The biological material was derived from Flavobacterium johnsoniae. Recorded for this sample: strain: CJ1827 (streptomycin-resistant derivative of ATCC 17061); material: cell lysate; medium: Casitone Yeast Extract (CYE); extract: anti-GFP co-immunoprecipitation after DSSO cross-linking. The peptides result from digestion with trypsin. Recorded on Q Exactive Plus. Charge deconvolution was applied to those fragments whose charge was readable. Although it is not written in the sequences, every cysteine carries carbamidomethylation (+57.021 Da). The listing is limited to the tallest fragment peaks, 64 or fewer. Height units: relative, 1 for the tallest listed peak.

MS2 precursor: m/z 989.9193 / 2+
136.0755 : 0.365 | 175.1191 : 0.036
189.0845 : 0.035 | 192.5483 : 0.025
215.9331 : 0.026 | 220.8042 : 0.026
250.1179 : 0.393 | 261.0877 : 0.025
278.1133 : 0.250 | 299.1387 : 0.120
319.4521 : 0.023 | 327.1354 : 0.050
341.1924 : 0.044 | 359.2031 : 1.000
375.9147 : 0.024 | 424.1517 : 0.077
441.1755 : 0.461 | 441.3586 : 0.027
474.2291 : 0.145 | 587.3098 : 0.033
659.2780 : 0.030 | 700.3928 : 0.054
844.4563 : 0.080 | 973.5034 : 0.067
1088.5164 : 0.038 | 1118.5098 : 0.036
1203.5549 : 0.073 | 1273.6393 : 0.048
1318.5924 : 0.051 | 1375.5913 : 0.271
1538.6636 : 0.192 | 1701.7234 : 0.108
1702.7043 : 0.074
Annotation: 175.12 is y1 +R, 359.20 is y3 +PS, 474.23 is y4 +D, 587.31 is y5 +I, 700.39 is y6 +I, 844.46 is y8 +GS, 973.50 is y9 +E, 1088.52 is y10 +D, 1203.55 is y11 +D, 1318.59 is y12 +D, 1375.59 is y13 +G, 1538.66 is y14 +Y, 1701.72 is y15 +Y, 278.11 is b2 +NY, 441.18 is b3 +Y, 341.19 is y3-H2O, 261.09 is b2-NH3, 424.15 is b3-NH3, 250.12 is a2, 299.14 is int. YY-CO, 327.14 is int. YY, 136.08 is imm Y
First choice: NYYYGDDDEGSIIDPSR (near certain, 99%)
Chemical formula: C85H119N21O34 | Precursor error: +0.6 ppm | Explained intensity: 91% | Bonds covered: 13 of 16 | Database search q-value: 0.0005 | Precursor neutral mass: 1977.824 Da